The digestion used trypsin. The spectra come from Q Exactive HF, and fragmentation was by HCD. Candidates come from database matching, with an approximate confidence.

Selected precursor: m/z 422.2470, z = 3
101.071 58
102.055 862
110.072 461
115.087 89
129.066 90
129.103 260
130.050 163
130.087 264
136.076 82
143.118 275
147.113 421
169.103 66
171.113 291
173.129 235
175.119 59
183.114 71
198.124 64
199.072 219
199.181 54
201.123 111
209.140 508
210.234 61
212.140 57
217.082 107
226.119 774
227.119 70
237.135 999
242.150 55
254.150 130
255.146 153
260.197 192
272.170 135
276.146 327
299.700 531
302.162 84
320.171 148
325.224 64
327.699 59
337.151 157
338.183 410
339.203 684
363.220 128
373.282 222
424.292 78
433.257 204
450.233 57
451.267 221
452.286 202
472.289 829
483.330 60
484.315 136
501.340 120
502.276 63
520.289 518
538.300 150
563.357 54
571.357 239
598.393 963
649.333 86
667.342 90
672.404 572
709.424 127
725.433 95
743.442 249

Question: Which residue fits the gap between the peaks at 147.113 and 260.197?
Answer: Subtraction gives 113.084, which matches the residue mass of leucine or isoleucine (L/I) (113.084).

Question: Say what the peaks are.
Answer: 147.113 -> y1 | 260.197 -> y2 | 373.282 -> y3 | 501.340 -> y4 | 598.393 -> y5 | 299.700 -> y5++ | 237.135 -> b2 | 338.183 -> b3 | 451.267 -> b4 | 538.300 -> b5 | 667.342 -> b6 | 129.103 -> y1-H2O | 130.087 -> y1-NH3 | 483.330 -> y4-H2O | 484.315 -> y4-NH3 | 709.424 -> y6-H2O | 320.171 -> b3-H2O | 433.257 -> b4-H2O | 520.289 -> b5-H2O | 649.333 -> b6-H2O | 209.140 -> a2 | 173.129 -> int. VT-CO | 183.114 -> int. VT-H2O | 198.124 -> int. PQ-CO | 199.072 -> int. SE-H2O | 201.123 -> int. VT | 217.082 -> int. SE | 226.119 -> int. PQ | 242.150 -> int. QI | 339.203 -> int. PQI | 452.286 -> int. PQII | 101.071 -> Q immonium | 102.055 -> E immonium | 110.072 -> H immonium

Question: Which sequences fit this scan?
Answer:
- HVTLSEPQIIK (prob. 99%)